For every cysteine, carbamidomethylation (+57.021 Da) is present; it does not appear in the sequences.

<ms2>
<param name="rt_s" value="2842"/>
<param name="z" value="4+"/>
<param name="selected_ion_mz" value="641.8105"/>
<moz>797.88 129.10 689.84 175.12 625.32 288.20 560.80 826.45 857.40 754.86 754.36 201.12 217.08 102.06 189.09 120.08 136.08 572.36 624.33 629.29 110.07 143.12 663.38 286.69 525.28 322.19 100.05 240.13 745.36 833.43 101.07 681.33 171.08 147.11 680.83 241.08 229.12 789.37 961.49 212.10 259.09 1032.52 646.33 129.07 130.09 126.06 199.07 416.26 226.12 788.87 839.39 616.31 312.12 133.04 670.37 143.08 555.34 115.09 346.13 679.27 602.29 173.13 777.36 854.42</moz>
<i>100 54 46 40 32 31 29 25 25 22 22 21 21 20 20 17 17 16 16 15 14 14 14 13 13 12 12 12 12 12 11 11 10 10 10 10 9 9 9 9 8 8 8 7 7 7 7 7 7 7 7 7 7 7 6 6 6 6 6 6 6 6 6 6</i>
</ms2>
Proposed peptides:
1. VEKEEAGGGISEEEAAQYDRQIR	firm
Mods: none; Mass error: -0.8 ppm; Taxon: Homo sapiens; Order taken from the database: V1-E2, K3-G9, A16-D19
Peaks accounted for:
m/z 101.07: Q immonium
m/z 102.06: E immonium
m/z 115.09: int AA-28
m/z 129.07: int AG
m/z 136.08: Y immonium
m/z 143.08: int AA
m/z 175.12: y1
m/z 189.09: int SE-28
m/z 199.07: int SE-18
m/z 201.12: a2
m/z 217.08: int SE
m/z 229.12: b2
m/z 241.08: int EE-18
m/z 259.09: int EE
m/z 286.69: y4^2+
m/z 288.20: y2
m/z 346.13: int SEE
m/z 416.26: y3
m/z 525.28: y8^2+
m/z 555.34: y4-17
m/z 560.80: y9^2+
m/z 572.36: y4
m/z 616.31: y10-18^2+
m/z 625.32: y10^2+
m/z 670.37: y5-17
m/z 680.83: y11-18^2+
m/z 681.33: y11-18^2+ isotope
m/z 689.84: y11^2+
m/z 745.36: y12-18^2+
m/z 754.36: y12^2+
m/z 754.86: y12^2+ isotope
m/z 788.87: y13-18^2+
m/z 789.37: y13-17^2+
m/z 797.88: y13^2+
m/z 833.43: y6-17
m/z 839.39: b9-18
m/z 854.42: y14^2+
m/z 857.40: b9
m/z 961.49: y7-17
m/z 1032.52: y8-17

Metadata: The sample was obtained from Homo sapiens. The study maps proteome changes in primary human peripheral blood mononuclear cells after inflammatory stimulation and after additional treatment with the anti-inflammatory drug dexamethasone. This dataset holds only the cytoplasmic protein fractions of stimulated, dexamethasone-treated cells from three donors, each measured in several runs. Experimental condition: material: peripheral blood mononuclear cells; treatment: inflammatory stimulation plus dexamethasone; extract: cytoplasmic proteins. Proteolytic enzyme: trypsin. Acquired with HCD fragmentation.